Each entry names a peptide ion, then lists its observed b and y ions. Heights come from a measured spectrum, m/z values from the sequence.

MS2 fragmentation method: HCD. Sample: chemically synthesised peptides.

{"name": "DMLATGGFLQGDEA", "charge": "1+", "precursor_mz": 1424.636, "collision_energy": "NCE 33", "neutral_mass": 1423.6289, "peaks": {"219.098": [4.0, "y2"],"247.075": [56.0, "b2"],"360.159": [100.0, "b3"],"391.146": [8.0, "y4"],"431.196": [48.0, "b4"],"519.205": [75.0, "y5"],"532.244": [31.0, "b5"],"589.265": [14.0, "b6"],"632.289": [44.0, "y6"],"646.286": [66.0, "b7"],"779.357": [10.0, "y7"],"793.355": [77.0, "b8"],"893.400": [7.0, "y9"],"906.439": [23.0, "b9"],"994.448": [7.0, "y10"],"1065.485": [5.0, "y11"],"1091.519": [7.0, "b11"]}}

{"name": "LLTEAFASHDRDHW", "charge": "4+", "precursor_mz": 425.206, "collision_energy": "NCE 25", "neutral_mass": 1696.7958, "peaks": {"205.097": [15.0, "y1"],"227.175": [38.0, "b2"],"307.146": [2.0, "y4 2+"],"318.139": [3.0, "y7 3+"],"328.223": [7.0, "b3"],"341.818": [9.0, "y8 3+"],"342.156": [16.0, "y2"],"364.659": [2.0, "y5 2+"],"390.841": [14.0, "y9 3+"],"414.520": [3.0, "y10 3+"],"433.189": [20.0, "y6 2+"],"457.183": [1.0, "y3"],"457.266": [7.0, "b4"],"476.705": [55.0, "y7 2+"],"491.216": [21.0, "y12 3+"],"512.223": [100.0, "y8 2+"],"528.303": [6.0, "b5"],"528.911": [4.0, "y13 3+"],"585.757": [48.0, "y9 2+"],"613.284": [6.0, "y4"],"621.276": [99.0, "y10 2+"],"675.371": [1.0, "b6"],"685.797": [35.0, "y11 2+"],"728.311": [5.0, "y5"],"736.321": [19.0, "y12 2+"],"865.370": [3.0, "y6"],"952.402": [3.0, "y7"],"1023.439": [2.0, "y8"]}}

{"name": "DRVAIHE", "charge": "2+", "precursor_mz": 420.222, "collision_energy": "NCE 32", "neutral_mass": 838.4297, "peaks": {"148.060": [5.0, "y1"],"272.135": [4.0, "b2"],"285.119": [28.0, "y2"],"346.696": [9.0, "b6 2+"],"362.709": [8.0, "y6 2+"],"371.204": [3.0, "b3"],"398.203": [2.0, "y3"],"442.241": [34.0, "b4"],"469.241": [2.0, "y4"],"555.325": [100.0, "b5"],"568.309": [2.0, "y5"],"692.384": [4.0, "b6"]}}

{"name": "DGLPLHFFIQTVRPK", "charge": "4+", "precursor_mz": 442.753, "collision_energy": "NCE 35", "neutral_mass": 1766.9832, "peaks": {"147.113": [80.0, "y1"],"173.056": [22.0, "b2"],"244.166": [9.0, "y2"],"286.140": [7.0, "b3"],"300.695": [3.0, "y5 2+"],"364.724": [13.0, "y6 2+"],"383.193": [4.0, "b4"],"400.267": [19.0, "y3"],"421.266": [8.0, "y7 2+"],"424.912": [3.0, "y10 3+"],"494.801": [3.0, "y8 2+"],"494.958": [11.0, "y12 3+"],"496.277": [8.0, "b5"],"499.335": [31.0, "y4"],"568.335": [9.0, "y9 2+"],"600.383": [100.0, "y5"],"633.336": [3.0, "b6"],"636.864": [22.0, "y10 2+"],"693.406": [12.0, "y11 2+"],"728.441": [69.0, "y6"],"741.933": [13.0, "y12 2+"],"780.404": [3.0, "b7"],"841.525": [12.0, "y7"],"927.472": [9.0, "b8"],"988.594": [11.0, "y8"],"1135.662": [8.0, "y9"]}}

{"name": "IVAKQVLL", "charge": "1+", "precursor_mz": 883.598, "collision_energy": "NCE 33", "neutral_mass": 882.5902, "peaks": {"213.160": [25.0, "b2"],"245.186": [3.0, "y2"],"284.197": [17.0, "b3"],"412.292": [22.0, "b4"],"472.313": [4.0, "y4"],"540.350": [100.0, "b5"],"600.408": [19.0, "y5"],"639.419": [76.0, "b6"],"671.445": [12.0, "y6"],"752.503": [33.0, "b7"],"770.513": [2.0, "y7"]}}

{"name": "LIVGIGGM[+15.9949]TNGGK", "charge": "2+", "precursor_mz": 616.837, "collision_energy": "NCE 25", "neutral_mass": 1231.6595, "peaks": {"147.113": [2.0, "y1"],"204.134": [2.0, "y2"],"227.175": [70.0, "b2"],"261.156": [3.0, "y3"],"326.244": [13.0, "b3"],"383.265": [31.0, "b4"],"425.708": [11.0, "y9 2+"],"454.219": [7.0, "y10 2+"],"476.246": [2.0, "y5"],"496.349": [12.0, "b5"],"503.753": [83.0, "y11 2+"],"553.371": [3.0, "b6"],"560.295": [4.0, "y12 2+"],"623.282": [2.0, "y6"],"680.303": [18.0, "y7"],"737.325": [100.0, "y8"],"850.409": [18.0, "y9"],"907.430": [77.0, "y10"],"1006.499": [75.0, "y11"]}}

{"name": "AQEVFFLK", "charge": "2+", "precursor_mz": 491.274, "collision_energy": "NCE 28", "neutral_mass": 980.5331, "peaks": {"147.113": [10.0, "y1"],"200.103": [58.0, "b2"],"260.197": [13.0, "y2"],"327.205": [1.0, "y5 2+"],"329.146": [13.0, "b3"],"407.265": [19.0, "y3"],"428.214": [2.0, "b4"],"455.755": [5.0, "y7 2+"],"554.334": [27.0, "y4"],"653.402": [28.0, "y5"],"782.445": [100.0, "y6"],"910.503": [2.0, "y7"]}}

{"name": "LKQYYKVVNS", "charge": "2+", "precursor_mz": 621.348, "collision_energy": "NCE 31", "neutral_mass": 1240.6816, "peaks": {"106.050": [8.0, "y1"],"220.093": [63.0, "y2"],"242.186": [100.0, "b2"],"319.161": [9.0, "y3"],"370.245": [71.0, "b3"],"462.271": [9.0, "b7 2+"],"511.805": [8.0, "b8 2+"],"546.325": [26.0, "y5"],"564.806": [59.0, "y9 2+"],"568.827": [11.0, "b9 2+"],"696.372": [11.0, "b5"],"709.388": [41.0, "y6"],"872.451": [63.0, "y7"],"923.535": [24.0, "b7"],"1000.510": [73.0, "y8"],"1022.603": [33.0, "b8"]}}

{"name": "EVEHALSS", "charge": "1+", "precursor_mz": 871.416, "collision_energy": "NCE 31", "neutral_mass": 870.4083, "peaks": {"495.220": [51.0, "b4"],"514.262": [21.0, "y5"],"566.257": [100.0, "b5"],"643.305": [8.0, "y6"],"679.341": [59.0, "b6"],"766.373": [22.0, "b7"]}}

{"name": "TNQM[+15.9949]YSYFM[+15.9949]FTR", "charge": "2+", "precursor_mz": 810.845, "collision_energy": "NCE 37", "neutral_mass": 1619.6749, "peaks": {"175.119": [77.5, "y1"],"216.098": [100.0, "b2"],"276.167": [46.9, "y2"],"344.156": [79.6, "b3"],"423.235": [67.3, "y3"],"491.192": [22.4, "b4"],"570.270": [32.6, "y4"],"717.339": [49.0, "y5"],"880.402": [38.8, "y6"],"967.434": [53.1, "y7"],"1130.498": [40.8, "y8"]}}

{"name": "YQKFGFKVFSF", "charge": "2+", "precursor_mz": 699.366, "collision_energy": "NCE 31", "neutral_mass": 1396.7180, "peaks": {"166.086": [26.0, "y1"],"253.118": [49.0, "y2"],"292.129": [100.0, "b2"],"400.187": [16.0, "y3"],"420.224": [10.0, "b3"],"450.242": [6.0, "b7 2+"],"499.777": [6.0, "b8 2+"],"553.805": [41.0, "y9 2+"],"567.293": [29.0, "b4"],"573.311": [19.0, "b9 2+"],"616.827": [8.0, "b10 2+"],"617.835": [7.0, "y10 2+"],"624.314": [5.0, "b5"],"627.350": [15.0, "y5"],"771.382": [11.0, "b6"],"774.419": [7.0, "y6"],"831.440": [33.0, "y7"],"899.477": [9.0, "b7"],"978.508": [41.0, "y8"],"998.546": [21.0, "b8"],"1106.603": [61.0, "y9"],"1145.614": [13.0, "b9"]}}